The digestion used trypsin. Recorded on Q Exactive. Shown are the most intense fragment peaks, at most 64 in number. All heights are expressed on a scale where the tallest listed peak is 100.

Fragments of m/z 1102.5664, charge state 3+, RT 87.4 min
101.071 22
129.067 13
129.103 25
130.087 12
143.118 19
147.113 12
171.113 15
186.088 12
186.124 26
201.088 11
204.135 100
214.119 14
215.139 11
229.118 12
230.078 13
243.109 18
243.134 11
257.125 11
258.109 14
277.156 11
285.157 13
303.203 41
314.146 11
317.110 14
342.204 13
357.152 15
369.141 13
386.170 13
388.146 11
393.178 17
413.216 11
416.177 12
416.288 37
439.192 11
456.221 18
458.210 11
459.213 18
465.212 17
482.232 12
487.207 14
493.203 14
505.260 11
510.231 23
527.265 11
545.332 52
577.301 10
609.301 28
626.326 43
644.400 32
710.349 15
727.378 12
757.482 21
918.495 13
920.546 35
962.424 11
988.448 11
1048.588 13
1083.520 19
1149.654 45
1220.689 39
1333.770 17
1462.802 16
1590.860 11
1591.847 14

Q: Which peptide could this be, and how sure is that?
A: AVNGANVTC[Carbamidomethyl]TIASDNVQGAELATQYLVELVGK (99%)

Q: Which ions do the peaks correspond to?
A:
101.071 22 [imm Q]
129.067 13 [GA internal]
129.103 25 [y1-H2O]
130.087 12 [y1-NH3]
143.118 19 [a2]
147.113 12 [y1]
171.113 15 [b2]
186.088 12 [AN internal]
186.124 26 [y2-H2O]
201.088 11 [AE internal]
204.135 100 [y2]
214.119 14 [VN internal]
215.139 11 [TI internal]
229.118 12 [VE internal]
230.078 13 [DN internal]
243.109 18 [NGA internal]
243.134 11 [EL internal]
257.125 11 [QGA internal]
258.109 14 [GAE internal]
277.156 11 [YL internal]
285.157 13 [b3]
303.203 41 [y3]
314.146 11 [n/a]
317.110 14 [SDN internal]
342.204 13 [LVE internal]
357.152 15 [NGAN internal]
369.141 13 [n/a]
386.170 13 [QGAE internal]
388.146 11 [ASDN internal]
393.178 17 [TQY internal]
413.216 11 [b5]
416.177 12 [SDNV internal]
416.288 37 [y4]
439.192 11 [n/a]
456.221 18 [n/a]
458.210 11 [n/a]
459.213 18 [n/a]
465.212 17 [n/a]
482.232 12 [n/a]
487.207 14 [n/a]
493.203 14 [n/a]
505.260 11 [n/a]
510.231 23 [b6-NH3]
527.265 11 [b6]
545.332 52 [y5]
577.301 10 [n/a]
609.301 28 [b7-NH3]
626.326 43 [b7]
644.400 32 [y6]
710.349 15 [b8-NH3]
727.378 12 [b8]
757.482 21 [y7]
918.495 13 [n/a]
920.546 35 [y8]
962.424 11 [n/a]
988.448 11 [b10]
1048.588 13 [n/a]
1083.520 19 [b11-H2O]
1149.654 45 [y10]
1220.689 39 [y11]
1333.770 17 [y12]
1462.802 16 [y13]
1590.860 11 [y15]
1591.847 14 [n/a]

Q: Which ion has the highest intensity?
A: For m/z 204.135, the assignment is y2: the last 2 residues (GK), charge 1+.

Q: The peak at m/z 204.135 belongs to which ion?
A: The peak at m/z 204.135 is assigned to y2, which represents the last 2 residues (GK), charge 1+.